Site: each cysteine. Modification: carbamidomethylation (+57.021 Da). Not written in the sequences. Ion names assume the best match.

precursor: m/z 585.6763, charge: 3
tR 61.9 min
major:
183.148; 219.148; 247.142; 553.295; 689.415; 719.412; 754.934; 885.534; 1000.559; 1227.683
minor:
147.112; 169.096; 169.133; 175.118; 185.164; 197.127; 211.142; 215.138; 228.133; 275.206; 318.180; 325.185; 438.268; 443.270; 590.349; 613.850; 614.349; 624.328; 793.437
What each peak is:
147.11  y1 +K
275.21  y2 +K
590.35  y5 +ESV
689.42  y6 +V
885.53  y8 +PV
443.27  y8 2+
1000.56  y9 +D
1227.68  y11 +NL
614.35  y11 2+
719.41  y13 2+ +PL
754.93  y14 2+ +A
247.14  b2 +FV
318.18  b3 +A
219.15  a2
169.10  internal AP
169.13  internal PV-CO
183.15  internal PL-CO
197.13  internal PV
211.14  internal PL
228.13  internal LN
325.19  internal PLN
438.27  internal PLNL
553.30  internal PLNLD
Call: FVAPLNLDPVVESVKK (confidence 99%)
Formula: C82H135N19O23 | Calculated monoisotopic mass: 1753.9978 Da | Error: +5.3 ppm | Matched intensity: 91% | Bonds covered: 9 of 15 | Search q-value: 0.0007 | Neutral mass: 1754.007 Da

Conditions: Sample conditions: organism: Homo sapiens; material: dental calculus (archaeological); extract: SP3 protein extraction, trypsin digest. Proteins were proteolysed with trypsin. Data were collected on Q Exactive.